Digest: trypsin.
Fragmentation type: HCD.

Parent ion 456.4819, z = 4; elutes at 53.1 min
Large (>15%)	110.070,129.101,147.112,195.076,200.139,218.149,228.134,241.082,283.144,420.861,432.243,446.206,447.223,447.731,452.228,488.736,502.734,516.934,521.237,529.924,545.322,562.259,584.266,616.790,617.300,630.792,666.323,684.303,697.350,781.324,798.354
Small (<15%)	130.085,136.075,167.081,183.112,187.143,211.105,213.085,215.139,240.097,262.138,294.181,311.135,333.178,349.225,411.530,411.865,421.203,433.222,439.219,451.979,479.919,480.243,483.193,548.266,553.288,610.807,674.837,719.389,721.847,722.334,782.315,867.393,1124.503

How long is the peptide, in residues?
It has 15 residues.

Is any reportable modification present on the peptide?
None.

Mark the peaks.
147.112	y1
218.149	y2
333.178	y3
432.243	y4
545.322	y5
228.134	y6^3
719.389	y12^2
479.919	y12^3
129.101	y1-H2O
130.085	y1-NH3
200.139	y2-H2O
240.097	b2-H2O
241.082	b2-NH3
483.193	b4-H2O
1124.503	b9-NH3
562.259	b9-H2O^2
630.792	b10-H2O^2
451.979	precursor-H2O^4
452.228	precursor-NH3^4
110.070	immonium H

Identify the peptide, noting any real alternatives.
#1 QEQDQIRNEHIVDAK	99%

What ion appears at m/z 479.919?
The ion at m/z 479.919 is y12^3, corresponding to the last 12 residues (DQIRNEHIVDAK), charge 3+.

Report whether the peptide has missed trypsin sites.
It contains 1, located after R7.

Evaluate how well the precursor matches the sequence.
Calculation gives m/z 456.4815, hence an error of +0.9 ppm.

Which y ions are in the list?
y1, y2, y3, y4, y5, y6 and y12.